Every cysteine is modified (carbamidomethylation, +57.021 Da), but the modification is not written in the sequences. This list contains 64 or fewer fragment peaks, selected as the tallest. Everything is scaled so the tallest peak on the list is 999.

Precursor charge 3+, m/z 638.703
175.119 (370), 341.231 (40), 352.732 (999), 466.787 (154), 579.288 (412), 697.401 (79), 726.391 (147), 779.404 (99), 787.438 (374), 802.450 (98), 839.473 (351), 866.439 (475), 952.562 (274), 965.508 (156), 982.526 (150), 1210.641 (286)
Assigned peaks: 175.12 (y1 +R), 352.73 (y5^2), 466.79 (y7^2 +LD), 787.44 (y14^2), 341.23 (b3 +ALR), 697.40 (b7), 982.53 (b10 +VGE), 1210.64 (b12 +LD), 802.45 (y6-NH3), 965.51 (b10-NH3)
Shortlist:
1) ALRPSTAVGELDLFLRR (prob. 0.90)
Modified residues: none
Theoretical neutral mass: 1913.0847 Da
Intensity explained: 61%
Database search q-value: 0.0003
Measured neutral mass: 1913.087 Da

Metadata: Source species: Pseudomonas putida KT2440. The study asks how loss of the tRNA pseudouridine synthases TruA or RluA changes the proteome of Pseudomonas putida, in relation to an elevated mutation frequency. Wild-type, truA deletion and rluA deletion strains were grown in three independent cultures each to mid-log phase and compared by label-free whole-cell proteomics. Experimental condition: strain: PaW85 (KT2440 isogenic); material: whole cells; genotype: wild type; medium: M9 glucose + casamino acids; time: mid-log phase. The protease here was trypsin. Instrument for these spectra: LTQ Orbitrap XL.